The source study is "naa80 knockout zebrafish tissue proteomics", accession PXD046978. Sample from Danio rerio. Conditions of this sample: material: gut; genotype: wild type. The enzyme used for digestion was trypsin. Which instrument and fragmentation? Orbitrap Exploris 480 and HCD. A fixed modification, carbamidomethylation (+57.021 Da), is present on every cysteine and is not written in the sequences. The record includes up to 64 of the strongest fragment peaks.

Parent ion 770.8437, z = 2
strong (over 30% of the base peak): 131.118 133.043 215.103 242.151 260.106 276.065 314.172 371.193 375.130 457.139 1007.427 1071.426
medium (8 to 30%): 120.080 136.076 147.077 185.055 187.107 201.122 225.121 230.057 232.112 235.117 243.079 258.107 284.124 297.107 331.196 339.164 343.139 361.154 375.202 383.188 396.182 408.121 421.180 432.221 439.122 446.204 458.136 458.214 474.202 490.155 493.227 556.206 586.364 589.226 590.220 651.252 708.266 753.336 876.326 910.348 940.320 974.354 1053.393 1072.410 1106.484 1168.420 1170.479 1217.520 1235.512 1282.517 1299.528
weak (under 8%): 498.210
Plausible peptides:
1. LQEVPHEGPM(+15.99)CDL (uncertain, 50%)
2. IQEVPHEGPM(+15.99)CDL (uncertain, 50%)
Observed mass: 1539.673 Da
Marked peaks, taking the likeliest candidate: {"imm C(cam)": 133.043, "b2-NH3+": 225.121, "b2+": 242.151, "internal EGP": 284.124, "b3+": 371.193, "internal PHEG": 421.180, "y5+": 651.252, "y6+": 708.266, "y8+": 974.354, "y9-CH4SO+": 1007.427, "y9-H2O+": 1053.393, "y9+": 1071.426, "y10+": 1170.479, "y11+": 1299.528}